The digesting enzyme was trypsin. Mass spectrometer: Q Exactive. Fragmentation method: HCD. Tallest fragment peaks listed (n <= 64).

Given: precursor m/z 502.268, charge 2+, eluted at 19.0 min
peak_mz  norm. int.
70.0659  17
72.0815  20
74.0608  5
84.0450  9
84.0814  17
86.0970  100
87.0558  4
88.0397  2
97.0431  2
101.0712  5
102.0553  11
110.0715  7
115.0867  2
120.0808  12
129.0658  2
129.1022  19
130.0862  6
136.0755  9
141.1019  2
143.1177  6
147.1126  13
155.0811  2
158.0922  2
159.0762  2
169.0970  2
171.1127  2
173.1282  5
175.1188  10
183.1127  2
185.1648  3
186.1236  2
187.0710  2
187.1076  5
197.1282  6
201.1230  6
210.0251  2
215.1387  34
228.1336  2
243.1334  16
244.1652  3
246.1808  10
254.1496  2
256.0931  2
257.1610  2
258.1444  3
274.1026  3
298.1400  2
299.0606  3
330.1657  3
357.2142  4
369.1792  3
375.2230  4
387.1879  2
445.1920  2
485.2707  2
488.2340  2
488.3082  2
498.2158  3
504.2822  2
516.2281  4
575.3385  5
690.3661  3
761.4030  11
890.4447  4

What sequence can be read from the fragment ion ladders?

The precursor is at m/z 502.268, its charge is 2+, and its neutral mass is 1002.521 Da.

Here is the y series, read from the C-terminus and starting from water plus a proton (19.018):
y1 147.1126: +128.0948 = K
y2 246.1808: +99.0682 = V
y3 375.2230: +129.0422 = E
y4 488.3082: +113.0852 = L/I
y5 575.3385: +87.0303 = S
y6 690.3661: +115.0276 = D
y7 761.4030: +71.0369 = A
y8 890.4447: +129.0417 = E
Gap from the last y ion to MH+: 113.08 = L/I

In the b series, reading runs from the N-terminus and begins at a proton (1.007):
b2 243.1334: +242.1261 = a gap that could be E + L/I, or K + N
b(n) 516.2281: +273.0947 = a gap that could be S + W

Peptide: LEADSLEVK | calculated mass: 1002.523 Da. The ladders do not distinguish L from I.

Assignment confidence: very high
Ions assigned: immonium V (72.0815) | immonium E-H2O (84.0450) | immonium K-NH3 (84.0814) | immonium L/I (86.0970) | immonium D (88.0397) | immonium E (102.0553) | y1-H2O (129.1022) | y1-NH3 (130.0862) | y1 (147.1126) | int(AD-CO) (159.0762) | int(SL-CO) (173.1282) | int(SL-H2O) (183.1127) | int(AD) (187.0710) | int(SL) (201.1230) | a2 (215.1387) | b2 (243.1334) | y2 (246.1808) | int(ADS-H2O) (256.0931) | int(ADS) (274.1026) | int(SLE) (330.1657) | y3-H2O (357.2142) | y3 (375.2230) | int(ADSL) (387.1879) | int(DSLE) (445.1920) | a5 (488.2340) | y4 (488.3082) | b5-H2O (498.2158) | b5 (516.2281) | y5 (575.3385) | y6 (690.3661) | y7 (761.4030) | y8 (890.4447)